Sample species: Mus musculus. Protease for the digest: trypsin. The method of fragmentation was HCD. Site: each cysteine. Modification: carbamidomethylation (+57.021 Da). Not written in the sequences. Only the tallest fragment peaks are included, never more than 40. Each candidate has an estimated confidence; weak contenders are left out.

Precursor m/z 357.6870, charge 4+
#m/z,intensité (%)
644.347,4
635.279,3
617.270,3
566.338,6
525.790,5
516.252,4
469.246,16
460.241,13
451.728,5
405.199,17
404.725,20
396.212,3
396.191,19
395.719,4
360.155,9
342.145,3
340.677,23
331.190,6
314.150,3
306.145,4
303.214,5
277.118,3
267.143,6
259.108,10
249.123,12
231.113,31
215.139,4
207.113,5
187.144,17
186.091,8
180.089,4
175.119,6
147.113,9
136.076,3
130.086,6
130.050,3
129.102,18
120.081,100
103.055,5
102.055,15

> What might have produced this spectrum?
EFTLEFSRDRK (0.99)

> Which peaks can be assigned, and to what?
102.055: a1 | 120.081: imm F | 129.102: y1-H2O | 130.086: y1-NH3 | 147.113: y1 | 187.144: int TL-CO | 215.139: int TL | 249.123: a2 | 259.108: b2-H2O | 277.118: b2 | 303.214: y2 | 331.190: y5 2+ | 360.155: b3-H2O | 395.719: y6-H2O 2+ | 396.212: y6-NH3 2+ | 404.725: y6 2+ | 460.241: y7-H2O 2+ | 469.246: y7 2+ | 525.790: y8 2+ | 644.347: y5-NH3